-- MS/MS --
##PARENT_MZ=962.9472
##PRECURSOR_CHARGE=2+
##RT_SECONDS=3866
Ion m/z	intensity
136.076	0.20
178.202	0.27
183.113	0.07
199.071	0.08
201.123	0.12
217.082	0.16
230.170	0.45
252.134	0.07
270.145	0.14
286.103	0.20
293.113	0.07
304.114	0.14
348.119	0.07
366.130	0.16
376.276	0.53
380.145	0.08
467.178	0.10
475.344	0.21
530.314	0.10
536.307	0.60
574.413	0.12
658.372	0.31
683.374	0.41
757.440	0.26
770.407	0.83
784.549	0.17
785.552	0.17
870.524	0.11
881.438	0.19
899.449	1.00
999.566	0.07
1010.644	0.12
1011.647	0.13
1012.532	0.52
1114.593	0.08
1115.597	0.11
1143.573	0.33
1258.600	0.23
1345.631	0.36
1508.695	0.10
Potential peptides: {"ISSEYSDMIESFC(+57.02)K(+229.16)": 0.99}
Monoisotopic mass: 1923.8797 Da; Bonds covered: 11 of 13; Organism: Mus musculus; Order taken from the database: I1-S2, S3-E4
Ion assignments: y1 (376.276), y2 (536.307), y3 (683.374), y4 (770.407), y5 (899.449), y6 (1012.532), y7 (1143.573), y8 (1258.600), y9 (1345.631), y10 (1508.695), b2 (201.123), y5-H2O (881.438), b2-H2O (183.113), b3-H2O (270.145), int(SE-H2O) (199.071), int(SE) (217.082), int(SSE-H2O) (286.103), int(EY) (293.113), int(SSE) (304.114), int(YSD-H2O) (348.119), int(YSD) (366.130), int(SEY) (380.145), int(SSEY) (467.178), Y immonium (136.076), intact tag (230.170)

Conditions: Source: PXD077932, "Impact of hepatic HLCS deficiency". The sample analysed here came from Mus musculus. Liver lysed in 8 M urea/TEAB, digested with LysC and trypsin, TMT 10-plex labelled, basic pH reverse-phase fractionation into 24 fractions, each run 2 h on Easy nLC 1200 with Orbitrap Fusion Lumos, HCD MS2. Recorded for this sample: run type: fraction series; material: liver; genotype: Hlcs floxed; time: 24 h fasted; tmt mix: eGFP-injected control and iCre-injected Hlcs liver knockout; fraction: 15. Protease for the digest: trypsin. Fragment spectra were generated by HCD and measured on Orbitrap Fusion Lumos.